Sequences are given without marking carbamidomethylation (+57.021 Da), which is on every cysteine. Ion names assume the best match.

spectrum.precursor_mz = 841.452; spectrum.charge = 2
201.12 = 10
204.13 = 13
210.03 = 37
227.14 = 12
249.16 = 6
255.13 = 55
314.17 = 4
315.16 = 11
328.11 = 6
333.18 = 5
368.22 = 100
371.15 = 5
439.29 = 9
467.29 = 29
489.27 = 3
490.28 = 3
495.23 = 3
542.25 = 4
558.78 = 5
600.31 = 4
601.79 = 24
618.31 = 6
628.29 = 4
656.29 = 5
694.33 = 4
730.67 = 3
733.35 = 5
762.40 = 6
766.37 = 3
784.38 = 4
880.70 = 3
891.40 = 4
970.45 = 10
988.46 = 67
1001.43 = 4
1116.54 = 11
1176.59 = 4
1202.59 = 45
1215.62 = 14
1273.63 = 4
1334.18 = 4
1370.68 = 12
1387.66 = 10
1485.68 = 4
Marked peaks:
204.13 → y2
333.18 → y3
489.27 → y5
618.31 → y6
891.40 → y9
988.46 → y10
1116.54 → y11
558.78 → y11^2+
1215.62 → y12
255.13 → b2
368.22 → b3
467.29 → b4
315.16 → y3-H2O
970.45 → y10-H2O
227.14 → a2
439.29 → a4
371.15 → internal PGTD
Top candidate: (+26)-IDLVVKPGTDEGVEGK
Confidence: 90%
Mods: an acetaldehyde adduct on the N-terminus | Matched intensity: 61% | Bond coverage: 10 of 15 | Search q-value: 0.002 | Precursor neutral mass: 1680.889 Da | Residues whose order the peaks leave open: I1-D2, G8-D10, G12-V13, G15-K16

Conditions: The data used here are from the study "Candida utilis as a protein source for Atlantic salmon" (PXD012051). Source species: Salmo salar. Sample conditions: material: blood plasma. Protein cleavage by trypsin. Instrument used: Q Exactive.